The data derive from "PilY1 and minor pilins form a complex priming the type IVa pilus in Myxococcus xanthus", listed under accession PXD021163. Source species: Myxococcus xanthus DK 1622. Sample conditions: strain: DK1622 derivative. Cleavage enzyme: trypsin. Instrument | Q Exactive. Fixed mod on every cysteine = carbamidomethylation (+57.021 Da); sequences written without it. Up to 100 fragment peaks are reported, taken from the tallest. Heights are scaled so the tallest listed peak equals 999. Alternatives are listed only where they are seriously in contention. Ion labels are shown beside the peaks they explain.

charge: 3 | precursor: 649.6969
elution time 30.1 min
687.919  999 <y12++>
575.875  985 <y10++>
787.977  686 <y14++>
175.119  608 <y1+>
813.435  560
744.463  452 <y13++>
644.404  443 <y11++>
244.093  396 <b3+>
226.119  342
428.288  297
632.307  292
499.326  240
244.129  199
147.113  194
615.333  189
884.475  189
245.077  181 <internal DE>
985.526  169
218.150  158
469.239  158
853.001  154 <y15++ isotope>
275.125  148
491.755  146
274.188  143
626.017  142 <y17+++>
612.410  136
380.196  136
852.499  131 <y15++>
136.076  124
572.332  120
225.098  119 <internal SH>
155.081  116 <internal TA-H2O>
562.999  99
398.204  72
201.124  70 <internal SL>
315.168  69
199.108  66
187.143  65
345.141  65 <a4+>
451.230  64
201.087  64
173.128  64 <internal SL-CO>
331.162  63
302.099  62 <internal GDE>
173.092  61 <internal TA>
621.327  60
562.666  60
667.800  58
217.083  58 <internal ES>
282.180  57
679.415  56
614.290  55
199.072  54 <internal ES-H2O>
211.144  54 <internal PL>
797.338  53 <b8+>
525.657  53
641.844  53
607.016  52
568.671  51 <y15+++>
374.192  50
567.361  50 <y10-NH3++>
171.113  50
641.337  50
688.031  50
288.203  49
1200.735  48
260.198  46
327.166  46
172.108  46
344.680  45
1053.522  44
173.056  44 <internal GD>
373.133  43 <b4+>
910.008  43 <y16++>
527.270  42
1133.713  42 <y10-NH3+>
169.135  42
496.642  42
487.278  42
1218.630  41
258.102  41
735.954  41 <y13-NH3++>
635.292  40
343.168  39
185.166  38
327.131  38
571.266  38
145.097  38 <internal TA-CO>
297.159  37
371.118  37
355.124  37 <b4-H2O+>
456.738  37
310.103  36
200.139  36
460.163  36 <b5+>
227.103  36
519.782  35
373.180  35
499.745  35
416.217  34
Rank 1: AGDESLSHPLLTARPVKR
ID confidence: 99%
PTMs: none
Mass error: -0.5 ppm
Cleavages seen: 9 of 17
From protein: ATP synthase gamma chain (atpG, Q1CX34)
Organism: Myxococcus xanthus
Measured neutral mass: 1946.069 Da
Order not fixed by the main ion series: P9-K17